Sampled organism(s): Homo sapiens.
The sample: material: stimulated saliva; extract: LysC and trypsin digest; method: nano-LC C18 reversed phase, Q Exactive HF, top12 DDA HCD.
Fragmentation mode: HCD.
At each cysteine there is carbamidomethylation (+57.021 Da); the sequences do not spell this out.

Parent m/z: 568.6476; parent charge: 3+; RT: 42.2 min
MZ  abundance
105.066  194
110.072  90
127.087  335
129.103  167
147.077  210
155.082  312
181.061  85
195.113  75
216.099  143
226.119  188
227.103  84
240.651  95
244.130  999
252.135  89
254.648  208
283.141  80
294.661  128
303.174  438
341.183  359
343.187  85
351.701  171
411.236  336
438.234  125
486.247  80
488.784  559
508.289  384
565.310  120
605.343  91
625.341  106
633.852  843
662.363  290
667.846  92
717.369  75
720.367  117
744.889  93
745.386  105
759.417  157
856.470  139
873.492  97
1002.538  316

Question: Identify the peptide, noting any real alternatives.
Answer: KPQGPPPPGKPQGPPPQ
ID confidence: 99%

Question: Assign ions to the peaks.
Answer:
244.130 → y2
633.852 → b13^2+
303.174 → b6^2+
508.289 → b5
341.183 → y3
411.236 → b4
127.087 → int(GP-CO)
1002.538 → y10
155.082 → int(GP)
147.077 → y1
254.648 → b5^2+
105.066 → b2-NH3^2+
226.119 → y2-H2O
351.701 → b7^2+
856.470 → b9
294.661 → b6-NH3^2+
438.234 → y4
565.310 → int(PGKPQG)
720.367 → y7
625.341 → b13-NH3^2+
605.343 → b6
252.135 → int(GPP)
343.187 → b7-NH3^2+
227.103 → y2-NH3
283.141 → int(PQG)
195.113 → int(PP)

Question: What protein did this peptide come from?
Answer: Basic salivary proline-rich protein 2 (PRB2, P02812), residues 88 to 104; number of other genes with the same peptide: 1.

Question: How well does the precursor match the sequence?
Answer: Calculation gives m/z 568.6458, hence an error of +3.2 ppm.

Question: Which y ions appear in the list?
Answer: y1, y2, y3, y4, y7 and y10.